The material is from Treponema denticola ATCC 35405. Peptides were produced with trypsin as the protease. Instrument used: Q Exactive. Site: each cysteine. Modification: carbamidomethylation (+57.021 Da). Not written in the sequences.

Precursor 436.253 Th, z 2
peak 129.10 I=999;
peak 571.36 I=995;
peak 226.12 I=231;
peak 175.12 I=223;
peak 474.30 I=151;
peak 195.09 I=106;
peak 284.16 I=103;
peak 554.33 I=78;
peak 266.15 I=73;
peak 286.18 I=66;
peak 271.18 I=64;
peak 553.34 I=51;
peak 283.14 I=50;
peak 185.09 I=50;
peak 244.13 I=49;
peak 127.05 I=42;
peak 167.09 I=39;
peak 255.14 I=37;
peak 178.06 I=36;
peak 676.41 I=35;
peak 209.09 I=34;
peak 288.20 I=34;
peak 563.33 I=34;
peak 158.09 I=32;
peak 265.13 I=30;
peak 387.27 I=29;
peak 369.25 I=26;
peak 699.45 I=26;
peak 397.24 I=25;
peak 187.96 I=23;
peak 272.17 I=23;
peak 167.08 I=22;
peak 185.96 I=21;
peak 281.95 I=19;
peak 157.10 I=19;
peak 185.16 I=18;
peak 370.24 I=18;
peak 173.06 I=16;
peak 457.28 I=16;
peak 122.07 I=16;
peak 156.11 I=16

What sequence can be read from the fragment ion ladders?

The uncharged mass of the precursor at m/z 436.253 (2+) is 870.491 Da.

The y ions, taken from the C-terminus, build up from water plus a proton (19.018):
y1 175.12: +156.10 = R
y2 288.20: +113.08 = L/I
y3 387.27: +99.07 = V
y4 474.30: +87.03 = S
y5 571.36: +97.06 = P
y6 699.45: +128.09 = K
The whole peptide (MH+) lies 172.05 above the last y ion, matching possibly D + G (order not shown)

Together the steps give (172.05 Da)KPSVLR, with each open stretch written as its mass. I and L are not distinguished.

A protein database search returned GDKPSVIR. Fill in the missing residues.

GD accounts for the 172.05 gap (calc. 172.048).
Its calculated mass is 870.492 Da, and the precursor gives 870.491.

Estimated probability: 0.99
Ions assigned: y5 = 571.36, y1 = 175.12, y4 = 474.30, internal PSV = 284.16, y5-NH3 = 554.33, internal PSV-H2O = 266.15, y5++ = 286.18, y2-NH3 = 271.18, y5-H2O = 553.34, b3-H2O = 283.14, internal PS = 185.09, internal DK = 244.13, y2 = 288.20, y1-NH3 = 158.09, y3 = 387.27, y6 = 699.45, internal PSVI = 397.24, internal PS-H2O = 167.08, internal PS-CO = 157.10, y3-NH3 = 370.24, b2 = 173.06, y4-NH3 = 457.28